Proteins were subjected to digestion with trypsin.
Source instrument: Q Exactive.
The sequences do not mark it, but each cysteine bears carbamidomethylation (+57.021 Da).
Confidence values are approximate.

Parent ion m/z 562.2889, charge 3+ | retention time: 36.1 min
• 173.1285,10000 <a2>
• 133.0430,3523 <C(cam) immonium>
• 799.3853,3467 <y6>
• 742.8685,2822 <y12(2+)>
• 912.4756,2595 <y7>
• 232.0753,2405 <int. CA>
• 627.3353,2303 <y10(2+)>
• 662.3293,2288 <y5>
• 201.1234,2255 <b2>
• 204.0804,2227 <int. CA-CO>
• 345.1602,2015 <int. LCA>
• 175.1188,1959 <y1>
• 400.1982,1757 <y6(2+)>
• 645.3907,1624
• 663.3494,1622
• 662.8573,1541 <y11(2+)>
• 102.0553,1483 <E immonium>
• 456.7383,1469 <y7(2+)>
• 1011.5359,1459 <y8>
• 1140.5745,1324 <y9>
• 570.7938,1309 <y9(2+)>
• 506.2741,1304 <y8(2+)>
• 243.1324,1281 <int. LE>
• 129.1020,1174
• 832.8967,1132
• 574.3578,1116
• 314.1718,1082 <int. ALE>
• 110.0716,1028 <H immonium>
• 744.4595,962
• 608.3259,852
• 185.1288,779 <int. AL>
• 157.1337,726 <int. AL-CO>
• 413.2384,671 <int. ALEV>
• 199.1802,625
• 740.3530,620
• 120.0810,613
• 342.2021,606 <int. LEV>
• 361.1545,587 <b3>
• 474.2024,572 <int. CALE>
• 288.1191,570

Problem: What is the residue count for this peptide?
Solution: The peptide is 14 residues long.

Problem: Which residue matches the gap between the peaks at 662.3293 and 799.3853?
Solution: The gap amounts to 137.0560; the matching residue is histidine (H) at residue mass 137.0589.

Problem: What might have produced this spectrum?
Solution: SLCALEVLHVCLDR [99%]

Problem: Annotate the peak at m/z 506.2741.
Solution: Peak m/z 506.2741 -> y8(2+): the last 8 residues (VLHVCLDR), charge 2+.

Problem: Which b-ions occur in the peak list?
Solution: b2 and b3.

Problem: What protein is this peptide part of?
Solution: valine--tRNA ligase (BN1205_056570, A0A0F7UQB9), residues 975 to 988; number of other genes with the same peptide: 1.

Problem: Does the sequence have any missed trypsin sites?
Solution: No, none.